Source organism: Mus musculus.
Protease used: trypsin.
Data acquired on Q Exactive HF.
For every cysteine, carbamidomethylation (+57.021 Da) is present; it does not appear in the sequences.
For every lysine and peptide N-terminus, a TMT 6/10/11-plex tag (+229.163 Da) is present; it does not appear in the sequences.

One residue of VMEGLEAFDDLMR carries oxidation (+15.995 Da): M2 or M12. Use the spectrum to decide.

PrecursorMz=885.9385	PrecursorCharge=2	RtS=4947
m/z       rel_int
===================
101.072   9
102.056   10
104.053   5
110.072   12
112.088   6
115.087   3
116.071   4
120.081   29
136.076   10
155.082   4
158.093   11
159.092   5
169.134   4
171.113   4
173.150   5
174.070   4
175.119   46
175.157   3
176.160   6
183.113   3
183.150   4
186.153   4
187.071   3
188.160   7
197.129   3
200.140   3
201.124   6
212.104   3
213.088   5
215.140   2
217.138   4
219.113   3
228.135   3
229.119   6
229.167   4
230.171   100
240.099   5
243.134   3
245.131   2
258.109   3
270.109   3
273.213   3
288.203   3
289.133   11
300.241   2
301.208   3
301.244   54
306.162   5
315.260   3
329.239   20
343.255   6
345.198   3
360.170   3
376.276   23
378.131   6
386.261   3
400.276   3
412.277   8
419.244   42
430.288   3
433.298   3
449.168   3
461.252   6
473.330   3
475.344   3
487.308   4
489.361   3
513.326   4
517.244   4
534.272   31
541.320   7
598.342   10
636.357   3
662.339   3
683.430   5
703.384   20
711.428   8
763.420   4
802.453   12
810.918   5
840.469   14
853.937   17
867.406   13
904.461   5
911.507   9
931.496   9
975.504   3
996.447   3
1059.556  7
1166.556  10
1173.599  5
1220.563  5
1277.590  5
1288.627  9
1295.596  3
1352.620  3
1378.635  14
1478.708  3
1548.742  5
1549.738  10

When tested against y3+ at 419.244, y4+ at 534.272 and y7+ at 867.406, the placement at M2 holds and the placement at M12 does not. Assigned site M2: VM(ox)EGLEAFDDLMR.

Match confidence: 0.99
Ions assigned: 102.056 (E immonium); 104.053 (M immonium); 112.088 (R-NH3 immonium); 120.081 (F immonium); 158.093 (y1-NH3+); 175.119 (y1+); 230.171 (tag ion); 289.133 (y2-NH3+); 301.244 (a1+); 306.162 (y2+); 329.239 (b1+); 378.131 (internal-FDD); 412.277 (b2-CH4SO+); 419.244 (y3+); 449.168 (internal-AFDD); 517.244 (y4-NH3+); 534.272 (y4+); 541.320 (b3-CH4SO+); 598.342 (b4-CH4SO+); 662.339 (b4+); 711.428 (b5-CH4SO+); 840.469 (b6-CH4SO+); 853.937 (parent-CH4SO++); 867.406 (y7+); 904.461 (b6+); 911.507 (b7-CH4SO+); 975.504 (b7+); 996.447 (y8+); 1166.556 (y10+); 1173.599 (b9-CH4SO+); 1277.590 (y11-H2O+); 1288.627 (b10-CH4SO+); 1295.596 (y11+); 1352.620 (b10+); 1378.635 (y12-CH4SO+)